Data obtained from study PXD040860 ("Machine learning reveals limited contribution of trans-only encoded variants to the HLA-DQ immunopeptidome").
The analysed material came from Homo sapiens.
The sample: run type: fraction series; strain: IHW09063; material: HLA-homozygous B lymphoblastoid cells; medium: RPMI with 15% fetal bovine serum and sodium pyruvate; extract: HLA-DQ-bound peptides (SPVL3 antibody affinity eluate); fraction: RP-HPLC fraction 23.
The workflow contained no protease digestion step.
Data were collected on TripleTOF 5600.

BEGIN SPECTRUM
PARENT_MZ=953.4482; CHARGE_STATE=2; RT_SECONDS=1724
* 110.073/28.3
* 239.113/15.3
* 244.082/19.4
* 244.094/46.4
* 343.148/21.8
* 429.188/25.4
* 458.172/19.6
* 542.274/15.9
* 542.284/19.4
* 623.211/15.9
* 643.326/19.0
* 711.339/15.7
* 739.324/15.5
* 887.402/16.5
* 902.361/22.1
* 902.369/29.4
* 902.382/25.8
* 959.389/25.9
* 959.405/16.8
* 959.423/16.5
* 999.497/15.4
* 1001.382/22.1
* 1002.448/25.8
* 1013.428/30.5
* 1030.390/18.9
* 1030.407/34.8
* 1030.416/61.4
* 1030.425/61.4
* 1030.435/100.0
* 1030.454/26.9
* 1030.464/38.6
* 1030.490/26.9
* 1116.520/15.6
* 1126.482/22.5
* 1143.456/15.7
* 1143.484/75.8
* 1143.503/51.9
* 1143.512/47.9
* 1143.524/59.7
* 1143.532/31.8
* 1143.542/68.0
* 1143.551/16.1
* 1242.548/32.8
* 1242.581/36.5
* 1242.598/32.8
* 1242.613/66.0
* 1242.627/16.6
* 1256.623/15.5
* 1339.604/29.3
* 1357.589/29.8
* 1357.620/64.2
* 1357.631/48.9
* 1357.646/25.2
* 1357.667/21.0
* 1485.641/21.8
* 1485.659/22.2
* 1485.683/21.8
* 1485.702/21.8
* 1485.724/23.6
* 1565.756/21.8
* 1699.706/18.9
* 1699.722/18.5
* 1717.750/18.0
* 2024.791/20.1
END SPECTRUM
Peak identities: b10 = 1030.425, b11 = 1143.503, b12 = 1242.581, b13 = 1357.589, b13-H2O = 1339.604, Imm-H = 110.073, b9 = 959.389, internal HYGA = 429.188, b11-NH3 = 1126.482, b14 = 1485.659, b8 = 902.361, b16-H2O = 1699.722, b16 = 1717.750, y17-H2O++ = 887.402
Peptide matches:
1) NDEAATHYGAIVDQMTLG - 98%
Modified residues: none
Elemental formula: C80H124N22O30S
Precursor mass error: +12.8 ppm
Bonds covered: 8 of 17
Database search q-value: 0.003
Source protein: Lysosomal alpha-mannosidase (MAN2B1, O00754)
Position in protein: 158-175
Neutral mass: 1904.882 Da
Stretches of unproven order: N1-Y8, M15-T16, L17-G18